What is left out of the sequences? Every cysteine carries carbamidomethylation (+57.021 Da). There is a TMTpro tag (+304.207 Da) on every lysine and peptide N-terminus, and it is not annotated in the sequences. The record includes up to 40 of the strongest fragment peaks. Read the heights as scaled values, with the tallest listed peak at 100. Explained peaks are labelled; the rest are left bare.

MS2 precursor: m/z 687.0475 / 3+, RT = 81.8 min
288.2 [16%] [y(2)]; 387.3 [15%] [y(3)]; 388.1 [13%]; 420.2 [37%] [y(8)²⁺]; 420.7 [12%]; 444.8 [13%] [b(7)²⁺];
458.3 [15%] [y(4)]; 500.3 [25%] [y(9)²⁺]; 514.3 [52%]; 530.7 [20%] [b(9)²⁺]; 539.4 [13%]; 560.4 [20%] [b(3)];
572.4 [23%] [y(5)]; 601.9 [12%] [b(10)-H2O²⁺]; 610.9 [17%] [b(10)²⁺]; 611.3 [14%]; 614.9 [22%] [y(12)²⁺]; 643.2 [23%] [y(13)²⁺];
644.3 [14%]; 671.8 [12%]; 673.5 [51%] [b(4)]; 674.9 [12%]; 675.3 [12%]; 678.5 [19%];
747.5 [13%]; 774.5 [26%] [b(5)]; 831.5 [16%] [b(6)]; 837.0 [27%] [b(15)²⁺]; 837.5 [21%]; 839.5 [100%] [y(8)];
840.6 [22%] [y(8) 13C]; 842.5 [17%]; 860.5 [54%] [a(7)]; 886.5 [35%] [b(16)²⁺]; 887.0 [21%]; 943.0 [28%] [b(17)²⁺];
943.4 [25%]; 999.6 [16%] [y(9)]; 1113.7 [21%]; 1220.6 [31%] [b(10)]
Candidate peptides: {"VGVLTGGGDCPGLNAVIR": "firm, 99%"}
Modified residues: only the fixed ones
Calculated mass: 2058.1216 Da
Bond coverage: 12 of 17
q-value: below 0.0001
Protein: Pyrophosphate--fructose 6-phosphate 1-phosphotransferase (pfp, A0A291Q5P3)
Residues: 3-20
Neutral mass: 2058.121 Da

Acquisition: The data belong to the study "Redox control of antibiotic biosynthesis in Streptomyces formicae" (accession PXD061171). Sample species: Streptomyces formicae. Sample details: material: whole-cell biomass; medium: SFM agar; time: 5 days growth. Enzyme: trypsin. Tandem mass spectra were obtained on Orbitrap Eclipse by means of CID fragmentation. Fragment masses are of low resolution, good to about 0.5 m/z.